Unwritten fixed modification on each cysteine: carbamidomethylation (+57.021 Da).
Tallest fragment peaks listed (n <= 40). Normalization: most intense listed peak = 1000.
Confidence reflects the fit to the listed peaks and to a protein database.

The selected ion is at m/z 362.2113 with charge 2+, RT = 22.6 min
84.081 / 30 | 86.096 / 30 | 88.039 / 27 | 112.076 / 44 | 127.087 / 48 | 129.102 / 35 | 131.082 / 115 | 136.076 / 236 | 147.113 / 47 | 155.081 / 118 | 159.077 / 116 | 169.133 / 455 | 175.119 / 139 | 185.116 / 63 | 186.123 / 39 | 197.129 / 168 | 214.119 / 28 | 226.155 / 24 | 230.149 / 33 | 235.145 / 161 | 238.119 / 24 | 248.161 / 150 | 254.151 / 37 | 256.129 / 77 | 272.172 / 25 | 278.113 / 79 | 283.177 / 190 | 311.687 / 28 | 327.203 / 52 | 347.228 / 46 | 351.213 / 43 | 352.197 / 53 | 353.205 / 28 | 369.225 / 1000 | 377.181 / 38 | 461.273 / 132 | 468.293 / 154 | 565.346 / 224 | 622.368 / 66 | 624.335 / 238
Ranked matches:
1. SAPVPPR	0.99
Chemical formula: C32H54N10O9 | Theoretical neutral mass: 722.4075 Da | Error: +0.7 ppm | Bonds covered: 5 of 6 | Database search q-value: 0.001 | Neutral mass: 722.408 Da
Assignments:
131.08 → a2
159.08 → b2
169.13 → internal PV-28
175.12 → y1
197.13 → internal PV
238.12 → b3-18
256.13 → b3
272.17 → y2
283.18 → y5^2
351.21 → y3-18
352.20 → y3-17
353.21 → prec-18^2
369.23 → y3
468.29 → y4
565.35 → y5

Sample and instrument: Proteolysis was carried out with trypsin. Peptides were fragmented with HCD and the spectra were recorded on Orbitrap Exploris 480.